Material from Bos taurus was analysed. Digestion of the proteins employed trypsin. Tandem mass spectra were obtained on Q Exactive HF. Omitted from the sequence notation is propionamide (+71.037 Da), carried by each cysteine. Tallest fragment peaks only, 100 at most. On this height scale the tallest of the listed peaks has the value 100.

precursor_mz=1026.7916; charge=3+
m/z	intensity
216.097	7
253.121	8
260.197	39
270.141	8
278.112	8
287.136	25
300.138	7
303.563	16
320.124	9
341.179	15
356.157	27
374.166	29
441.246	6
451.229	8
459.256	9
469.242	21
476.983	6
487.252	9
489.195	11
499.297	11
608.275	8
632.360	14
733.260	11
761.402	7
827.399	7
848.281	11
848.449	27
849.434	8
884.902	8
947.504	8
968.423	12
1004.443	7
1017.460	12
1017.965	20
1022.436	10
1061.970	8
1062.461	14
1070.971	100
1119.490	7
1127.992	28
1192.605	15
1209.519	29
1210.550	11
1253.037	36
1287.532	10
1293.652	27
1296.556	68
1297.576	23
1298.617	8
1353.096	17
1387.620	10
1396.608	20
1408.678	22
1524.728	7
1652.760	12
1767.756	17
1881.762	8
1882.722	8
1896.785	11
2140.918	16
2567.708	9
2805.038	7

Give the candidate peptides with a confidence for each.
SAQSLSSYNPFEDEDDTGSTVSEKEDIK
ID confidence: almost certain, 99%

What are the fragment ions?
y19(2+) = 1070.971; y23(2+) = 1296.556; y2 = 260.197; y22(2+) = 1253.037; y21(2+) = 1209.519; b4 = 374.166; y20(2+) = 1127.992; b4-18 = 356.157; y12 = 1293.652; b3 = 287.136; y13 = 1408.678; b5-18 = 469.242; y25(2+) = 1396.608; y16 = 1767.756; y24(2+) = 1353.096; y19 = 2140.918; y11 = 1192.605; y5 = 632.360; y19-17(2+) = 1062.461; y15 = 1652.760; b10-18 = 1017.460; int(PFED) = 489.195; y25-18(2+) = 1387.620; y18(2+) = 1022.436; y23-18(2+) = 1287.532; b5 = 487.252; a5 = 459.256; y8 = 947.504; y19-18(2+) = 1061.970; int(YN) = 278.112; int(QS) = 216.097; y20-17(2+) = 1119.490; y6 = 761.402

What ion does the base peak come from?
The signal at m/z 1070.971 corresponds to y19(2+), namely the last 19 residues (PFEDEDDTGSTVSEKEDIK), charge 2+.

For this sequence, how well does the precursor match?
Calculated m/z 1026.7897 implies an error of +1.8 ppm.